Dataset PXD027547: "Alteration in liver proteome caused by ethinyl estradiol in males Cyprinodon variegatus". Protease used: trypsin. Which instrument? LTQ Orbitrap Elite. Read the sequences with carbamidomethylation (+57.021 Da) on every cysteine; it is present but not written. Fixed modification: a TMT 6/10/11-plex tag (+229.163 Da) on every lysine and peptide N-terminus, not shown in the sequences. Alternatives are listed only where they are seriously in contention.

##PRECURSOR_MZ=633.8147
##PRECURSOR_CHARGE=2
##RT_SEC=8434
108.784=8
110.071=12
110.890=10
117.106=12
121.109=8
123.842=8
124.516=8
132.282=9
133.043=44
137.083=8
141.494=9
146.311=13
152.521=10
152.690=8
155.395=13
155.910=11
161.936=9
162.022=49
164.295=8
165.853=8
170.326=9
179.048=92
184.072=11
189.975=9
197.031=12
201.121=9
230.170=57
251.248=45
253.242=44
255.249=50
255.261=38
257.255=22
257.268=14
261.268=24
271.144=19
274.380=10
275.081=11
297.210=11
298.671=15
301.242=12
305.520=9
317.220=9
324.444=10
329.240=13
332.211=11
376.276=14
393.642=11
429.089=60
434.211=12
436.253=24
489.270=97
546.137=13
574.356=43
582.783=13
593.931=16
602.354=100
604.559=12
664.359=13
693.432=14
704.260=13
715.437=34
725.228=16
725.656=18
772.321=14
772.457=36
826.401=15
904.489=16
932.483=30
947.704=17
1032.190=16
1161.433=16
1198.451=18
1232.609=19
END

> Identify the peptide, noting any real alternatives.
VCLLGCGVC
Certainty: 99%

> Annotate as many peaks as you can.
[(179.048, "y1"), (329.240, "b1"), (489.270, "b2"), (602.354, "b3"), (715.437, "b4"), (772.457, "b5"), (932.483, "b6"), (301.242, "a1"), (574.356, "a3"), (904.489, "a6"), (275.081, "internal-GCG"), (133.043, "imm. C(cam)"), (230.170, "intact tag")]

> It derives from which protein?
Alcohol dehydrogenase 1 (A0A3Q2D7Y6), residues 171 to 179; number of other genes with the same peptide: 1.

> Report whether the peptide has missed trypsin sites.
None were missed.

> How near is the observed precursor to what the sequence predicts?
That is an error of +1.2 ppm, since the calculated m/z is 633.8139.